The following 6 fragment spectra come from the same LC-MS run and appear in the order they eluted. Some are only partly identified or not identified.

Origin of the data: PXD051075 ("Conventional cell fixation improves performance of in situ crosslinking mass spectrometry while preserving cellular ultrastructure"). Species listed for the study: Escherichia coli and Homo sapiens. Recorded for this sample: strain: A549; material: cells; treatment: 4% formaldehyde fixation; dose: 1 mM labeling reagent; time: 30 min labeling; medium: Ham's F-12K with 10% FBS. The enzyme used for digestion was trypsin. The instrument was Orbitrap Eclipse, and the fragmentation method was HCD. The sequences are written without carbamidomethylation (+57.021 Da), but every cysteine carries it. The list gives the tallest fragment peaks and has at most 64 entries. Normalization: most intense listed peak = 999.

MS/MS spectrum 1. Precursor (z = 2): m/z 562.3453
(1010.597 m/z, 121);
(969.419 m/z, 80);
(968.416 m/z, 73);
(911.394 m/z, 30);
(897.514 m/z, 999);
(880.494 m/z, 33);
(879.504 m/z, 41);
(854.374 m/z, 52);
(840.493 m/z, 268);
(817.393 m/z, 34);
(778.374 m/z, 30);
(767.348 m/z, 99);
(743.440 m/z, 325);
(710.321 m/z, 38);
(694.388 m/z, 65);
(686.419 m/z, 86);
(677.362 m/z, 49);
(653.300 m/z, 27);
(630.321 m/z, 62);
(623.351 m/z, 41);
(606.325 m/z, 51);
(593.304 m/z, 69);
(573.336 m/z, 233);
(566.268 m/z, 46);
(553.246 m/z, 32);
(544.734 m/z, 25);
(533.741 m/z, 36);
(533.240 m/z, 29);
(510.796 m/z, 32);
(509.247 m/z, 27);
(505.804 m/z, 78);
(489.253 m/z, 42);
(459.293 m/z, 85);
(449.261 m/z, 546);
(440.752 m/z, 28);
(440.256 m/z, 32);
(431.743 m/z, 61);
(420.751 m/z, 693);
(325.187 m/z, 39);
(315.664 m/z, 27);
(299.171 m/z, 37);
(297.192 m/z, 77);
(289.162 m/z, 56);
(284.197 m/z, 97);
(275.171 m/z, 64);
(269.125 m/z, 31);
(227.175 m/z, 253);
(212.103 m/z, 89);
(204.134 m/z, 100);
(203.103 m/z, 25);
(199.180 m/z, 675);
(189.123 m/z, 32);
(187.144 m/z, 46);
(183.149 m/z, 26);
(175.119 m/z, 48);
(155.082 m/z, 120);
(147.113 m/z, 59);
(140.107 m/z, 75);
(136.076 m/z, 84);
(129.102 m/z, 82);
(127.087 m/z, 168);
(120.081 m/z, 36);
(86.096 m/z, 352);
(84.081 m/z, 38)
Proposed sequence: ILGPGLNK(prop)AGK, 0.90
Modified residues: propionylation on K8
Precursor mass error: -0.0 ppm
Neutral mass: 1122.676 Da
Residues the ladder does not order: none
Ion assignments: 897.514 is y9, 420.751 is y8^2, 199.180 is a2, 449.261 is y9^2, 86.096 is Imm-L/I, 743.440 is y7, 840.493 is y8, 227.175 is b2, 573.336 is y5, 127.087 is internal-GP-CO, 1010.597 is y10, 155.082 is internal-GP, 204.134 is y2, 284.197 is b3, 212.103 is internal-GPG, 686.419 is y6, 459.293 is y4, 129.102 is y1-H2O, 505.804 is y10^2, 275.171 is y3, 147.113 is y1, 325.187 is internal-LGPG, 84.081 is Imm-K-NH3, 299.171 is internal-NK(prop), 880.494 is y9-NH3, 440.752 is y9-NH3^2

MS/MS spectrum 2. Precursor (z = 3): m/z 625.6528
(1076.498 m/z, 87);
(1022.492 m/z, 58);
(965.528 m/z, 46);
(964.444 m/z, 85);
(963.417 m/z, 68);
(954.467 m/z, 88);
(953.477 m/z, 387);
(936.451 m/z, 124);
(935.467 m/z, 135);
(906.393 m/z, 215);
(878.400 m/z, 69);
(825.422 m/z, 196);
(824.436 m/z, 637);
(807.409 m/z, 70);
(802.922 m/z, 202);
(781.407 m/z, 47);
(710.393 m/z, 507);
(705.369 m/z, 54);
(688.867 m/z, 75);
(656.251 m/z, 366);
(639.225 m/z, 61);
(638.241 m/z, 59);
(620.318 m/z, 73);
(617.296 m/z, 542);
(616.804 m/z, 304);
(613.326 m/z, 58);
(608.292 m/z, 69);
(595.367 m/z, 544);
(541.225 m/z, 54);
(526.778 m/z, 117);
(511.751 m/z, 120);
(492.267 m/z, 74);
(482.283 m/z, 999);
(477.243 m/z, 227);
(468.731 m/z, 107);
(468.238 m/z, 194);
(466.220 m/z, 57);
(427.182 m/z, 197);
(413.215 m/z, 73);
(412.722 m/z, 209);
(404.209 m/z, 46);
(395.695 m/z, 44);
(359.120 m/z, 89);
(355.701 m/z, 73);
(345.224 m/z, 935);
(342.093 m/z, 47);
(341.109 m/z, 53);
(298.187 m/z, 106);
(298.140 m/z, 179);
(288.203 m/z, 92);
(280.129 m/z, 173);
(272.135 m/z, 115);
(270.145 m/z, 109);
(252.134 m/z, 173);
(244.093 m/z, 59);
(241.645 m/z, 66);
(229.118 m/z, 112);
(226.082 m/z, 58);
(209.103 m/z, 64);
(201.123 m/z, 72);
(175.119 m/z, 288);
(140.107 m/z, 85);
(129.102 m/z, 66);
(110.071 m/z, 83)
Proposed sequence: AHAWPSPYK(prop)DYEVKK, 0.35
Neutral mass: 1873.937 Da
Ion assignments: 110.071 is Imm-H, 129.102 is y1-H2O, 209.103 is b2, 613.326 is y9^2, 466.220 is b4, 705.369 is y11^2, 781.407 is y6, 965.528 is y7

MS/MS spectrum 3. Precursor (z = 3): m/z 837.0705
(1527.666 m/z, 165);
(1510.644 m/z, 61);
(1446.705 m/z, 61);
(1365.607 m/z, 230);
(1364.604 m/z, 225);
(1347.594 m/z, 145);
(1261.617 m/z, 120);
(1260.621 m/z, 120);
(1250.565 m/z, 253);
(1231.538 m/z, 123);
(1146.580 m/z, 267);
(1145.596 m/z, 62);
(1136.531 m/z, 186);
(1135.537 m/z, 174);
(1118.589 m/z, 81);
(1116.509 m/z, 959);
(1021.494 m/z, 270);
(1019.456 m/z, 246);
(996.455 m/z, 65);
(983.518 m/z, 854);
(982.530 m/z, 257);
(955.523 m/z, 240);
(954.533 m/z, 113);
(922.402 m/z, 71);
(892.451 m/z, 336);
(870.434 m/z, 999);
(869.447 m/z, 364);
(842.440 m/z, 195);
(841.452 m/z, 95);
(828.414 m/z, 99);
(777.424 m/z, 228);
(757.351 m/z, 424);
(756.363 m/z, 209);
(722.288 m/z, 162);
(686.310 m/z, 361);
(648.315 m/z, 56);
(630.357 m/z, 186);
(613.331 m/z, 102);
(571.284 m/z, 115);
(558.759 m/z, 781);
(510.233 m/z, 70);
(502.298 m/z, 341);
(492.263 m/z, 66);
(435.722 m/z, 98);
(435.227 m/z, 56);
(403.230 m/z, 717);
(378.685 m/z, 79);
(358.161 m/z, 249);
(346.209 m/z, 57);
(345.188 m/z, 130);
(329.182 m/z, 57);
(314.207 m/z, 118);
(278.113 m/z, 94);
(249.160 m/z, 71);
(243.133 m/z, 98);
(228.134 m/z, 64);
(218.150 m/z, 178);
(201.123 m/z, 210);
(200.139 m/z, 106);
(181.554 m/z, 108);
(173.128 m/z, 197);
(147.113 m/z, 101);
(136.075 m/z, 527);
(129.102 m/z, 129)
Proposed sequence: TSRPEN(deam)AIIYNNNEDFQVGQAK, 0.45; alternatively TSRPENAIIYNN(deam)NEDFQVGQAK, 0.15; alternatively TSRPENAIIYN(deam)NNEDFQVGQAK, 0.15; alternatively TSRPENAIIYNNN(deam)EDFQVGQAK, 0.10
The doubt is over which residue is modified.
Neutral mass: 2508.190 Da
Ion assignments under the best match: 870.434 is b8, 983.518 is b9, 403.230 is y4, 136.075 is Imm-Y, 757.351 is b7, 686.310 is b6, 502.298 is y5, 892.451 is y8, 1021.494 is y9, 1146.580 is b10, 955.523 is a9, 777.424 is y7, 201.123 is y2-NH3, 842.440 is a8, 1136.531 is y10 isotope, 630.357 is y6, 218.150 is y2, 1135.537 is y10, 345.188 is b3, 129.102 is y1-H2O, 1261.617 is b11 isotope, 1260.621 is b11, 571.284 is b5, 200.139 is y2-H2O, 613.331 is y6-NH3, 147.113 is y1, 435.722 is b8^2, 278.113 is internal-YN, 1118.589 is a10, 492.263 is b9^2, 228.134 is internal-QV, 346.209 is y3, 329.182 is y3-NH3

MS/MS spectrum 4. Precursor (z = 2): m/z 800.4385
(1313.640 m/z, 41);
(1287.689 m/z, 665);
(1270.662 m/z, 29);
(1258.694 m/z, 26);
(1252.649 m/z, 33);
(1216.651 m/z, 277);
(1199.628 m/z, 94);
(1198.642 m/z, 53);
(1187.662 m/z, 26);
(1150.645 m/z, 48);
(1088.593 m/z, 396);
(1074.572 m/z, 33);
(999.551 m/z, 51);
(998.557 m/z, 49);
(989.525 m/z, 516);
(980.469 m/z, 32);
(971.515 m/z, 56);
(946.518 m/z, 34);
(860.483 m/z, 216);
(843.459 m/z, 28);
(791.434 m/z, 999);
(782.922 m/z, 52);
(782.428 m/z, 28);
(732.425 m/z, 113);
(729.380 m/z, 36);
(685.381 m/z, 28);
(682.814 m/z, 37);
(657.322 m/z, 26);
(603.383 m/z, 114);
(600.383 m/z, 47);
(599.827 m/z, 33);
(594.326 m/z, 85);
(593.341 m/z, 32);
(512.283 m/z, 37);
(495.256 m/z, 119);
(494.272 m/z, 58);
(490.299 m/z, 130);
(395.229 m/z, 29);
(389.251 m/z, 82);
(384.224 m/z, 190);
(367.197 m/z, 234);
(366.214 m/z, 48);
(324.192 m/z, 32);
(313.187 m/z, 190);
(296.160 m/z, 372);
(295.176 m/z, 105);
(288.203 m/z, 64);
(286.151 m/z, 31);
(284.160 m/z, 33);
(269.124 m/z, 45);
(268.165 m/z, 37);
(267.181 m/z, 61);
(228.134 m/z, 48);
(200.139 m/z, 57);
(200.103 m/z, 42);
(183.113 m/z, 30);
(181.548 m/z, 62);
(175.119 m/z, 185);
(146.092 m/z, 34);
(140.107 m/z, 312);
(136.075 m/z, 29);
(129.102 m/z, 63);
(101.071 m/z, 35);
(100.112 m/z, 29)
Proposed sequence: QK(prop)AQVEQELTTLR, 0.90
Modified residues: propionylation on K2
Precursor mass error: -0.2 ppm
Neutral mass: 1598.862 Da
Residues the ladder does not order: Q1-K2
Ion assignments: 791.434 is p-H2O^2, 1287.689 is y11, 989.525 is y8, 1088.593 is y9, 296.160 is b2-NH3, 1216.651 is y10, 367.197 is b3-NH3, 860.483 is y7, 313.187 is b2, 384.224 is b3, 175.119 is y1, 490.299 is y4, 495.256 is b4-NH3, 603.383 is y5, 732.425 is y6, 295.176 is b2-H2O, 1199.628 is y10-NH3, 594.326 is b5-NH3, 389.251 is y3, 288.203 is y2, 494.272 is b4-H2O, 200.139 is internal-QV-CO, 971.515 is y8-H2O, 1198.642 is y10-H2O, 366.214 is b3-H2O, 228.134 is internal-QV, 200.103 is internal-AQ, 512.283 is b4, 101.071 is a1, 599.827 is y10-H2O^2, 980.469 is b8-NH3, 593.341 is b5-H2O, 1270.662 is y11-NH3, 843.459 is y7-NH3

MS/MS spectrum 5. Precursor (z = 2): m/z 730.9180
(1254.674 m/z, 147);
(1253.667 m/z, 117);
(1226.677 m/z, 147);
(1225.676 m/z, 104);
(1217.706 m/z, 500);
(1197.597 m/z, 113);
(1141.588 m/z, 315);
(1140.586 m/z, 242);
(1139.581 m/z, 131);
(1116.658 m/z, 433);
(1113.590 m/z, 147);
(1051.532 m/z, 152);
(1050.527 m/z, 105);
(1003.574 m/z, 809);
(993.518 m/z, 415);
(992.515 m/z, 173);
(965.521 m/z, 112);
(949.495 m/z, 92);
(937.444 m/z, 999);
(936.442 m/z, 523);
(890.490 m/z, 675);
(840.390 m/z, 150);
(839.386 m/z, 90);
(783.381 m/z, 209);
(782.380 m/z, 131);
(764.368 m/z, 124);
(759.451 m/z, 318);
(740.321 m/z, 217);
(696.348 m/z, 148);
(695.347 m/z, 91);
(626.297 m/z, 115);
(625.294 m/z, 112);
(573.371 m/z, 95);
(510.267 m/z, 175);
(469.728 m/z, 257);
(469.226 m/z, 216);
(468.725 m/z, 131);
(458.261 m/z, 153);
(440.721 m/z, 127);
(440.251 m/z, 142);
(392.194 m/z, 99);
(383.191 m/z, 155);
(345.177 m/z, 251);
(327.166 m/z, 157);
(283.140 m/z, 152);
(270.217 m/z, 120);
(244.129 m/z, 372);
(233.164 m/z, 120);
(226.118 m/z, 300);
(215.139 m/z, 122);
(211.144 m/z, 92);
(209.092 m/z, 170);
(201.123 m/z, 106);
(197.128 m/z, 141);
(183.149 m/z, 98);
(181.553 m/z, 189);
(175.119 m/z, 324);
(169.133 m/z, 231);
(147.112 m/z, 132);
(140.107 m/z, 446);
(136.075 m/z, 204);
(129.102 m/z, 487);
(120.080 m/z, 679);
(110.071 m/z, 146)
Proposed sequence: DKTIIMWK(prop)LTR, 0.90
Modified residues: propionylation on K8
Precursor mass error: -0.5 ppm
Neutral mass: 1459.821 Da
Residues the ladder does not order: D1-K2, K8-T10
Ion assignments: 1003.574 is y7, 890.490 is y6, 1217.706 is y9, 1116.658 is y8, 244.129 is b2, 175.119 is y1, 759.451 is y5, 226.118 is b2-H2O, 345.177 is b3, 327.166 is b3-H2O, 458.261 is b4, 440.251 is b4-H2O, 573.371 is y4

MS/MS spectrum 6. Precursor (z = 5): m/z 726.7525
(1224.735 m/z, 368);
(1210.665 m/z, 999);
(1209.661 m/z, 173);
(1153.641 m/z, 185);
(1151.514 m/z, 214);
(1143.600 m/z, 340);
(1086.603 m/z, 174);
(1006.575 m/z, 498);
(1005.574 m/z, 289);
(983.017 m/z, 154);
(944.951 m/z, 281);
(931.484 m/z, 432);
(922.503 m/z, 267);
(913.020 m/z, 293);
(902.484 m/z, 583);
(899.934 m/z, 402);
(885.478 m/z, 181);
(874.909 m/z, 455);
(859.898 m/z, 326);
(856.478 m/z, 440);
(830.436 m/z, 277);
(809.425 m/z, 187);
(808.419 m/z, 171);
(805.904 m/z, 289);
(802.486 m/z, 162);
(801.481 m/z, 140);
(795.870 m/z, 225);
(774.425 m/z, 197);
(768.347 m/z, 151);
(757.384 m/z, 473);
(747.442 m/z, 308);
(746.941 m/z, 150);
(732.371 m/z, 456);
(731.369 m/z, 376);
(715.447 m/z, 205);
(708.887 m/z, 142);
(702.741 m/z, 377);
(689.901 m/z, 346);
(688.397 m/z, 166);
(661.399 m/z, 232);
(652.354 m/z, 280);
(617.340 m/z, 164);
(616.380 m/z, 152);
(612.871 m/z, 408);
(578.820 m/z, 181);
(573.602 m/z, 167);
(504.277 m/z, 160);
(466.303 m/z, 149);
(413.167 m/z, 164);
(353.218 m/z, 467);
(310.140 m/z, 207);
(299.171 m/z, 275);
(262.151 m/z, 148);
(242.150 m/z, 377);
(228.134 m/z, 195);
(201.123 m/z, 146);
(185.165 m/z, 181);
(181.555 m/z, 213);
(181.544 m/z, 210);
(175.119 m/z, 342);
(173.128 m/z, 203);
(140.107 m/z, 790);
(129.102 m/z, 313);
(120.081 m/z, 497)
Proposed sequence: K(prop)EGSTHNWQHITDQIGMFCFTGLKPEQVER, 0.20; alternatively (prop)-KEGSTHNWQHITDQIGMFCFTGLKPEQVER, 0.05
The doubt is over which residue is modified.
Neutral mass: 3628.726 Da
Ion assignments under the best match: 120.081 is Imm-F, 757.384 is y6, 732.371 is y12^2, 899.934 is y15^2, 175.119 is y1, 859.898 is b14^2, 805.904 is y13^2, 944.951 is b16^2, 652.354 is y11^2, 299.171 is internal-QIG, 795.870 is b13^2, 578.820 is y10^2, 885.478 is y7, 573.602 is b14^3